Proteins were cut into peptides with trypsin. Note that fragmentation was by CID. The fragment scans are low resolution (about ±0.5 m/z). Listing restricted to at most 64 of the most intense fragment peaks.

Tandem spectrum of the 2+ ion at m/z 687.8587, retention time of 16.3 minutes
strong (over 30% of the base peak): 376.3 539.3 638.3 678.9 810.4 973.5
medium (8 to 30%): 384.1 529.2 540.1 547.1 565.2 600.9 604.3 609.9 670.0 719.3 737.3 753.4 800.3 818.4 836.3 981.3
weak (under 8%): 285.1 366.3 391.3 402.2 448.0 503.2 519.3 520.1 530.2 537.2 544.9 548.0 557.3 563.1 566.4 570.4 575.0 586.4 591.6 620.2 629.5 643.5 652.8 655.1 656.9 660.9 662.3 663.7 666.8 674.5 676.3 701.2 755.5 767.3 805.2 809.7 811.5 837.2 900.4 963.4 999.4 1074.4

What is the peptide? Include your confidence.
- VGSGTYGDVYK(tmt)	99%

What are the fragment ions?
y1 = 376.3, b5-H2O = 384.1, b5 = 402.2, a6 = 537.2, y2 = 539.3, b6-H2O = 547.1, b6-H2O isotope = 548.0, b6 = 565.2, y9-H2O++ = 600.9, b7-H2O = 604.3, y9++ = 609.9, y3 or y10++ = 638.3, p-H2O++ = 678.9, b8-H2O = 719.3, b8 = 737.3, y4 = 753.4, y5 = 810.4, y5 isotope = 811.5, b9-H2O = 818.4, b9 = 836.3, b9 isotope = 837.2, y6 = 973.5, b10-H2O = 981.3, b10 = 999.4